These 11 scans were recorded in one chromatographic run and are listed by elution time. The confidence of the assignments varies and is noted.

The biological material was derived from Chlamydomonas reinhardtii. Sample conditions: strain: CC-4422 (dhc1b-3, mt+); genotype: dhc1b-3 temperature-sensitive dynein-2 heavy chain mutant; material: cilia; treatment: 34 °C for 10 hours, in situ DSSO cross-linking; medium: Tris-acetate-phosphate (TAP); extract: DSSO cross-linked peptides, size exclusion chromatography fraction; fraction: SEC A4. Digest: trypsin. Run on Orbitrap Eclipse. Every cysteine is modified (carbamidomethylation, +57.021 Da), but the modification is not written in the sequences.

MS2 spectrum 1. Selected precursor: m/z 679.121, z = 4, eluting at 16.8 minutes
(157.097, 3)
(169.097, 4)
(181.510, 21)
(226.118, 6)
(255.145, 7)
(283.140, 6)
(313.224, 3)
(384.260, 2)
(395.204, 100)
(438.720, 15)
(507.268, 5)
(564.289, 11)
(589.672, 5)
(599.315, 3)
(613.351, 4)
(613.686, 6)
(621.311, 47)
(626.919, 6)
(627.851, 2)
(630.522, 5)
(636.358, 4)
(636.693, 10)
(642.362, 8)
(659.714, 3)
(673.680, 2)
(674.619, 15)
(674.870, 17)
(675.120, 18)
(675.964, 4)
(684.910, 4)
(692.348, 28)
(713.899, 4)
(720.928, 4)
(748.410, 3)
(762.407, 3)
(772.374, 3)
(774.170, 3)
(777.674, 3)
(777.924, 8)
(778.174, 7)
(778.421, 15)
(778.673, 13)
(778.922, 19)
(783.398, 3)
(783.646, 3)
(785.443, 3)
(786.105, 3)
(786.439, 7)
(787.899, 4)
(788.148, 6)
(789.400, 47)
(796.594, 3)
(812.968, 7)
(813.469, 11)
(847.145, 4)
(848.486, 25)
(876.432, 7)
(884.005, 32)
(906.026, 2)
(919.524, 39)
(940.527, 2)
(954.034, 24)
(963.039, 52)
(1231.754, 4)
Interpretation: LGGLAPSRPAVVLHAGGAAAASPAGGGQFR
Match probability: 0.90
Marked peaks:
169.097  int. AP
226.118  int. PAG
283.140  int. PAGG
395.204  y8++
438.720  y9++
507.268  y4
564.289  y5
589.672  b20+++
613.351  b21+++
613.686  b21+++ M+1
621.311  y6
642.362  b22+++
674.619  precursor-H2O++++
674.870  precursor-NH3++++
675.120  precursor-NH3++++ M+1
684.910  b14++
692.348  y7
772.374  y8-NH3
789.400  y8
812.968  b18++
813.469  b18++ M+1
848.486  b19++
876.432  y9
884.005  b20++
919.524  b21++
954.034  b22-H2O++
963.039  b22++
1231.754  b13

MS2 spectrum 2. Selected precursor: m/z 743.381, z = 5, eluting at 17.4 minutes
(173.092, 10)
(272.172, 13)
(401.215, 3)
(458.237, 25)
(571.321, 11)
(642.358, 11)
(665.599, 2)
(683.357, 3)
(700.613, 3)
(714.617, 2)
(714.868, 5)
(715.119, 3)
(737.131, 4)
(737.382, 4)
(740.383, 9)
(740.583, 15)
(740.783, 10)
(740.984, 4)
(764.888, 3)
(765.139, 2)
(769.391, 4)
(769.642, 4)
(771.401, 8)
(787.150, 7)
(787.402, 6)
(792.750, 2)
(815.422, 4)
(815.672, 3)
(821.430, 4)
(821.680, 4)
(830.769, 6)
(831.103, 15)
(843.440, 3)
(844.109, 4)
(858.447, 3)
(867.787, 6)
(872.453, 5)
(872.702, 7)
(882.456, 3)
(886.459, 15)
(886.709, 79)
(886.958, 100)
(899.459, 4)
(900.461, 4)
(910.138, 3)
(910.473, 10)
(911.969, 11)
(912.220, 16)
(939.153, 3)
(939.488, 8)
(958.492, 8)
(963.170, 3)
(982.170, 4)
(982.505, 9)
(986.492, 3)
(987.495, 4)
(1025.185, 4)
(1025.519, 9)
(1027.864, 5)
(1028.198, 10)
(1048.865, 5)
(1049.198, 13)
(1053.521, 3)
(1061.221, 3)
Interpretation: ATGGFTVGHAPLDARPPVRSELGSPGAGASGAEALGEPR
Match probability: 0.90
Marked peaks:
173.092  b2
272.172  y2
401.215  y3
458.237  y4
571.321  y5
642.358  y6
771.401  y7
843.440  b26+++
899.459  y9
900.461  y9 M+1
986.492  y10
987.495  y10 M+1
1025.519  y22-H2O++

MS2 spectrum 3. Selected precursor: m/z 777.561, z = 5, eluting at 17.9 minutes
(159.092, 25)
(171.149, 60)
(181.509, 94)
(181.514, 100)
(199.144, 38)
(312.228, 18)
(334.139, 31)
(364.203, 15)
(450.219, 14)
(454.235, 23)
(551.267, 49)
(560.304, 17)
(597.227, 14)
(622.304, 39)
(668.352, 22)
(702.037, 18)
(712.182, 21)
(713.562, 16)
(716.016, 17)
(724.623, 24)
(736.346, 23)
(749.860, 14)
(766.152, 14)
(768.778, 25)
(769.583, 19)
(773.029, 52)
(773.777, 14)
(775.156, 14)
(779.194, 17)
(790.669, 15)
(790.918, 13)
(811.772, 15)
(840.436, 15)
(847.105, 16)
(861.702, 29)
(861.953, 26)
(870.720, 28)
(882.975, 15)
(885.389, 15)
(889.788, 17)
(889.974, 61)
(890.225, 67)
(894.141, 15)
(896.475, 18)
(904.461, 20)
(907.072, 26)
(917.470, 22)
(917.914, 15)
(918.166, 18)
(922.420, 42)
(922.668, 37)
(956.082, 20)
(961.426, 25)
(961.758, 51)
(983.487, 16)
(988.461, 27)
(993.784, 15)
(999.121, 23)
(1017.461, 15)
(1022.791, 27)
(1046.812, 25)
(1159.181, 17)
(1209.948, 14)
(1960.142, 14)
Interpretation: VVLTSSCAAIYGNPHEFGKDHVYTEADWNATSTDK
Match probability: 0.90
Marked peaks:
159.092  W immonium
171.149  a2
199.144  b2
312.228  b3
334.139  int. EFG
450.219  y4
551.267  y5
622.304  y6
736.346  y7
907.072  y24+++
922.420  y8
961.426  y25+++
961.758  y25+++ M+1
999.121  y26+++
1022.791  y27+++

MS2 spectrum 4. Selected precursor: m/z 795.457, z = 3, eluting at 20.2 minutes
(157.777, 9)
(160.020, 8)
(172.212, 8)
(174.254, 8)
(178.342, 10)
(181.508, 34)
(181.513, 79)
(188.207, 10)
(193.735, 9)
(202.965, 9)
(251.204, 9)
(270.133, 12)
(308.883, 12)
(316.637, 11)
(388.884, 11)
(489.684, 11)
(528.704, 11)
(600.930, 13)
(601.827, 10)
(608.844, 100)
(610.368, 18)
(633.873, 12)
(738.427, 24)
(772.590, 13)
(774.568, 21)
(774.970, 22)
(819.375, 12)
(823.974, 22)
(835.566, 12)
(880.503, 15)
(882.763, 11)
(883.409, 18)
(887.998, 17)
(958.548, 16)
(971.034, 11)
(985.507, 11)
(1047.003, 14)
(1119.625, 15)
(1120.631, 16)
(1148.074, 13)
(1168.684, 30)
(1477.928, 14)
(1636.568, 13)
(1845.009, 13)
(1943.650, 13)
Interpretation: SVTHLLHVAPLPPAAAAGAPGLAPR
Match probability: 0.90
Marked peaks:
608.844  y14++
610.368  y6
738.427  y8
823.974  b17++
880.503  y10
887.998  b19++
958.548  b9
1119.625  y13
1120.631  y13 M+1
1168.684  b11

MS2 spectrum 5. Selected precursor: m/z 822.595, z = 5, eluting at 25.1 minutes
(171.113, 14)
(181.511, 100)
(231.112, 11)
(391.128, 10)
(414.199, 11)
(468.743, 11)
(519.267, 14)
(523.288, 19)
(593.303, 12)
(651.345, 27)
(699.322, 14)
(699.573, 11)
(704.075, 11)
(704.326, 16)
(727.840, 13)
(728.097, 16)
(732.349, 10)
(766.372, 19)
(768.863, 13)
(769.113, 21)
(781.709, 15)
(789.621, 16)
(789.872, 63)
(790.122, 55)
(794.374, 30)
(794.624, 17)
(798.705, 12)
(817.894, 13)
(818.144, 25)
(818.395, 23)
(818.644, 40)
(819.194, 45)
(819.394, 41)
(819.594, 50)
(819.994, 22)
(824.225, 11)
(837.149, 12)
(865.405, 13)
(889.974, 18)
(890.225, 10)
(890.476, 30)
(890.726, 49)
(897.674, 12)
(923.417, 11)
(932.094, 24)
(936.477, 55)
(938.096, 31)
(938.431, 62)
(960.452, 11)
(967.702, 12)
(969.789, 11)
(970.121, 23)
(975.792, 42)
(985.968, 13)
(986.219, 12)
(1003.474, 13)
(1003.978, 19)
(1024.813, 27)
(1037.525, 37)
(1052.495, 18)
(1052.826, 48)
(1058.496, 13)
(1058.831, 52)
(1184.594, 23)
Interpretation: VADQM(ox)WSGSGDKLIAAHDCRPGSSPATLFTLGDQGGYVK
Match probability: 0.60
Marked peaks:
171.113  b2
391.128  int. DQM(ox)
414.199  b4
468.743  y9++
519.267  y10++
523.288  y5
651.345  y6
766.372  y7
819.194  precursor-NH3^5
819.394  precursor-NH3^5 M+1
819.594  precursor-NH3^5 M+2
936.477  y9
938.096  b27+++
938.431  b27+++ M+1
975.792  b28+++
1024.813  b29+++
1037.525  y10
1058.496  b30+++
1184.594  y11

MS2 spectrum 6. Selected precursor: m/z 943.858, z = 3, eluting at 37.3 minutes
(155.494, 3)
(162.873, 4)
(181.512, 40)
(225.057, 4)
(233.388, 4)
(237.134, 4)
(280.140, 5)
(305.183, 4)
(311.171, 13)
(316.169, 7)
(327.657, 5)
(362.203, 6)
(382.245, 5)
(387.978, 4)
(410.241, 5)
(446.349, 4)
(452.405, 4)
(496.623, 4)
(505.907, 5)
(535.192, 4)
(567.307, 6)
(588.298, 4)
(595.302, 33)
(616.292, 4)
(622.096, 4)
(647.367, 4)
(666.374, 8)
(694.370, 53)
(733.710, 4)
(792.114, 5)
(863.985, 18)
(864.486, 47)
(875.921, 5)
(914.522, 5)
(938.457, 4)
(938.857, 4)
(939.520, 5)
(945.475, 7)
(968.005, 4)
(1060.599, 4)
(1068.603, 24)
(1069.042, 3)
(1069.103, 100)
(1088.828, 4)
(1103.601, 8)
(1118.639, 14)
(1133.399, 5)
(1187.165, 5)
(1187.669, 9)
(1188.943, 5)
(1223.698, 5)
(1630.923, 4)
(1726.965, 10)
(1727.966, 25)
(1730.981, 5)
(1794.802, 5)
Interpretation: MALAAHVPNVVPPPYRPLVVAGAFGTGK
Match probability: 0.60
Marked peaks:
280.140  int. AAH
305.183  y3
311.171  int. VPN
316.169  b3
362.203  y4
410.241  int. VPNV
567.307  a6
595.302  b6
666.374  a7
694.370  b7
863.985  y17++
1068.603  y21++
1103.601  b11
1726.965  y17

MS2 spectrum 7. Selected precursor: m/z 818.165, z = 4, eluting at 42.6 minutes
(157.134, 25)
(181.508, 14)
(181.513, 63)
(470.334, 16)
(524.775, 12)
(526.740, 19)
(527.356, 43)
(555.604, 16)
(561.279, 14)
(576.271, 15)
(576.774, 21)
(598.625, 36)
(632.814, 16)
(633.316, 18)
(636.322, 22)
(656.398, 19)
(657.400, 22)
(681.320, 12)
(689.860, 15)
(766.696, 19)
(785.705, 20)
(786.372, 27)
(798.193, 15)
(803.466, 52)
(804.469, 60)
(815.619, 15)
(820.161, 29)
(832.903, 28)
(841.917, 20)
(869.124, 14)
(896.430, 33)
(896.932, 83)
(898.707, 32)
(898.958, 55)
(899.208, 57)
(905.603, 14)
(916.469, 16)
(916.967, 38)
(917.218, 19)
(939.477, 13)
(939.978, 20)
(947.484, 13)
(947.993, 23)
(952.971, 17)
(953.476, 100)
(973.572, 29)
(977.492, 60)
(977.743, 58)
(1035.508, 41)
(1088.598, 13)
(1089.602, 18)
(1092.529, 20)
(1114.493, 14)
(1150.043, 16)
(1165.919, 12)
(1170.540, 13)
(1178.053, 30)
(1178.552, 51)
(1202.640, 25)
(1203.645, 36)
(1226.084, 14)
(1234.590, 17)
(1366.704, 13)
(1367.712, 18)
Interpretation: (pyro)-QHSYRPYHVLLGGGDQLYNDGLFEGPLLK
Match probability: 0.90
Marked peaks:
470.334  y4
526.740  b8++
527.356  y5
576.271  b9++
576.774  b9++ M+1
632.814  b10++
633.316  b10++ M+1
656.398  y6
803.466  y7
896.430  b16++
952.971  b17++
973.572  y9
1088.598  y10
1089.602  y10 M+1
1202.640  y11
1203.645  y11 M+1

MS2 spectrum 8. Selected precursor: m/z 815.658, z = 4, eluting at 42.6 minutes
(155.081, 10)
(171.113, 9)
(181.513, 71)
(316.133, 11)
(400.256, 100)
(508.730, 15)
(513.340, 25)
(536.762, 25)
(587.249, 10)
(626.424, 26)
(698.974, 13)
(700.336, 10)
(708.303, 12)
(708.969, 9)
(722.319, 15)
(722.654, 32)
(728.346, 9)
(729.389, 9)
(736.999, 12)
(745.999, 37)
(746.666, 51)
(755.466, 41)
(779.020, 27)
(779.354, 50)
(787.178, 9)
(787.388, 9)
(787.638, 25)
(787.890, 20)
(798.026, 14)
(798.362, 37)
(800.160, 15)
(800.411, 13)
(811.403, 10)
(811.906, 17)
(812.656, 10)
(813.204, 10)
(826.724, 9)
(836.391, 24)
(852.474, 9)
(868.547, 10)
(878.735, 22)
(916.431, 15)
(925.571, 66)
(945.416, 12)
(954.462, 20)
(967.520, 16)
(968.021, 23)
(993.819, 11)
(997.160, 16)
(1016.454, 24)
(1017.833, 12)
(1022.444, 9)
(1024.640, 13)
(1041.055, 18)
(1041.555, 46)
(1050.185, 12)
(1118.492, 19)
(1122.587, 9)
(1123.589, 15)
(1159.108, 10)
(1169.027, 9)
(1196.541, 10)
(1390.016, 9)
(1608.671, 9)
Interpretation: LPAM(ox)EAAMNAYFTEHRDEAAVGLELLPGVK
Match probability: 0.80
Lower-ranked matches: LPAMEAAM(ox)NAYFTEHRDEAAVGLELLPGVK, 0.10
The peaks do not settle the modification site.
Marked peaks for the first candidate:
155.081  int. PG
171.113  int. AV
316.133  int. PAM(ox)
400.256  y4
513.340  y5
587.249  int. PAM(ox)EAA
626.424  y6
700.336  b7
722.319  b19+++
722.654  b19+++ M+1
745.999  b20+++
755.466  y7
779.020  b21+++
779.354  b21+++ M+1
787.388  y29++++
787.638  y29++++ M+1
787.890  y29++++ M+2
798.026  b22+++
798.362  b22+++ M+1
811.403  precursor-NH3++++
852.474  y16++
868.547  y8
878.735  b24+++
916.431  b25+++
925.571  y9
945.416  b9
967.520  y18++
968.021  y18++ M+1
1016.454  b10
1024.640  y10
1041.055  y19++
1118.492  b20++
1122.587  y20++
1196.541  b22++

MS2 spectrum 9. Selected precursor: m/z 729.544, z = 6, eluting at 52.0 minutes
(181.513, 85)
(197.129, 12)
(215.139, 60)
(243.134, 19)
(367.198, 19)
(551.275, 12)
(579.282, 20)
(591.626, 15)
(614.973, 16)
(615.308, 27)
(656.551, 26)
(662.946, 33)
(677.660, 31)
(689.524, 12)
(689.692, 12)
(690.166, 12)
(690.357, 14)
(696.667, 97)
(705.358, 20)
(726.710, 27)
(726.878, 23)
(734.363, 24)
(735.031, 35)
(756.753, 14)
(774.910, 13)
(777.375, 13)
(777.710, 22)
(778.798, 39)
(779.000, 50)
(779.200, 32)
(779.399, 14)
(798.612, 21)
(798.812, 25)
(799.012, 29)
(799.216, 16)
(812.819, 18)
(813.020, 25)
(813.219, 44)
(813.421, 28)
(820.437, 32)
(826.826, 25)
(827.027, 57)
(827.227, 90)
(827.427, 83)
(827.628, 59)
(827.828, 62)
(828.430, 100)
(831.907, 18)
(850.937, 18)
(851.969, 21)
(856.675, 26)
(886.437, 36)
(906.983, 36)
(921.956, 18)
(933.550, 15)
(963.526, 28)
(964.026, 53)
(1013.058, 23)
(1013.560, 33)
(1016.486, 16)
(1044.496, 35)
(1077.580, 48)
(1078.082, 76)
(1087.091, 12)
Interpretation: ELAAVRPTIVTDEHLQGLVEIGGMASFQHAFNLHETVWR
Match probability: 0.90
Marked peaks:
215.139  a2
243.134  b2
367.198  b4-H2O
614.973  y15+++
615.308  y15+++ M+1
677.660  y17+++
690.357  y5
696.667  y18+++
705.358  y11++
726.710  precursor-NH3^6
726.878  precursor-NH3^6 M+1
734.363  y19+++
777.375  y20+++
777.710  y20+++ M+1
886.437  y14++
906.983  b17-H2O++
921.956  y15++
933.550  b9-H2O
963.526  b18-H2O++
964.026  b18-NH3++
1013.058  b19-H2O++
1013.560  b19-NH3++
1044.496  y18++
1077.580  b20-H2O++
1078.082  b20-NH3++

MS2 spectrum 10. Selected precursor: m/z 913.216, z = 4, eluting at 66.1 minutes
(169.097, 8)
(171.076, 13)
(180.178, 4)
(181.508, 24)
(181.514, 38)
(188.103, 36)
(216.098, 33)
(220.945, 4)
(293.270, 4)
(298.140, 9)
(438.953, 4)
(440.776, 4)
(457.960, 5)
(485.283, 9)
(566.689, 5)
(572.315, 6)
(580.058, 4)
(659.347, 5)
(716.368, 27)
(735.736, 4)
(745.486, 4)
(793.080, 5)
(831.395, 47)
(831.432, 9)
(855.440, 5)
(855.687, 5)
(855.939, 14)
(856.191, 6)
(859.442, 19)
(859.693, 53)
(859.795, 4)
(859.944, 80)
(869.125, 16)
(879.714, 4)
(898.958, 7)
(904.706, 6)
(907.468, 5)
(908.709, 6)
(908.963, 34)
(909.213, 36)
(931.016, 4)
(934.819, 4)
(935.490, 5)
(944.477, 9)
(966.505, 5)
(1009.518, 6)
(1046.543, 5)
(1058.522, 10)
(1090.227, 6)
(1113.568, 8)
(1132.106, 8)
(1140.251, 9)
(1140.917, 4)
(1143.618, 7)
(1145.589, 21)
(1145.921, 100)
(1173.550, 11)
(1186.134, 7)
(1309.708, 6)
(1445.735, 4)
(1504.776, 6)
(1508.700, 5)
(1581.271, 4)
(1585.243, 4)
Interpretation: NTPAEIEDYFVSFLKKEPVGVIDNIDGSSPNVR
Match probability: 0.90
Marked peaks:
188.103  a2
216.098  b2
298.140  int. PAE
485.283  y4
572.315  y5
659.347  y6
716.368  y7
831.395  y8
859.442  y31++++
859.693  y31++++ M+1
859.944  y31++++ M+2
908.709  precursor-H2O++++
908.963  precursor-NH3++++
909.213  precursor-NH3++++ M+1
944.477  y9
1046.543  y28+++
1058.522  y10
1145.589  y31+++
1173.550  y11
1186.134  y22++

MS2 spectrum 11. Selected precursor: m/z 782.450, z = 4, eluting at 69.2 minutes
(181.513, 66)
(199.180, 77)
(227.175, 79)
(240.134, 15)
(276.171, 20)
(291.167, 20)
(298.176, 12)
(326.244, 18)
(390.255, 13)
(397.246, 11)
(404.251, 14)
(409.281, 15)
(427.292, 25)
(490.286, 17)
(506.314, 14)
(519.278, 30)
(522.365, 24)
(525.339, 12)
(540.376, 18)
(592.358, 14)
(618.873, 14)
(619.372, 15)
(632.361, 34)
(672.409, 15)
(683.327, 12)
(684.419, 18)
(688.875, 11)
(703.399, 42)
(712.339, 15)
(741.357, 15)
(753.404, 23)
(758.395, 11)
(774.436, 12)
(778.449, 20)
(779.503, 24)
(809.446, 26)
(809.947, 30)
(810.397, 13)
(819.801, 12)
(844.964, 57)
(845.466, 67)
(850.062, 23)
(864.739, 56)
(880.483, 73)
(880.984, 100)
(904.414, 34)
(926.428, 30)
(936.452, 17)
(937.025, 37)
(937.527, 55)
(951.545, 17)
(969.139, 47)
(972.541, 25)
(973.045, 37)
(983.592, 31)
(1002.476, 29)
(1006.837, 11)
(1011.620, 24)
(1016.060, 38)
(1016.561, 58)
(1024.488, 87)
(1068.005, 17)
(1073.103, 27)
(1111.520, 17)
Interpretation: FKPTVVPTLLSALAALQYSDPKLNDALLK
Match probability: 0.90
Marked peaks:
276.171  b2
298.176  int. PTV
397.246  int. PTVV
427.292  y4-NH3
506.314  y9++
592.358  b11++
618.873  b12-H2O++
619.372  b12-H2O++ M+1
672.409  b6
684.419  b13++
688.875  y12++
809.446  y14++
809.947  y14++ M+1
844.964  y15++
845.466  y15++ M+1
880.483  y16++
880.984  y16++ M+1
937.025  y17++
937.527  y17++ M+1
972.541  y18++
973.045  y18++ M+1
983.592  b9
1011.620  y9
1016.060  y19++
1016.561  y19++ M+1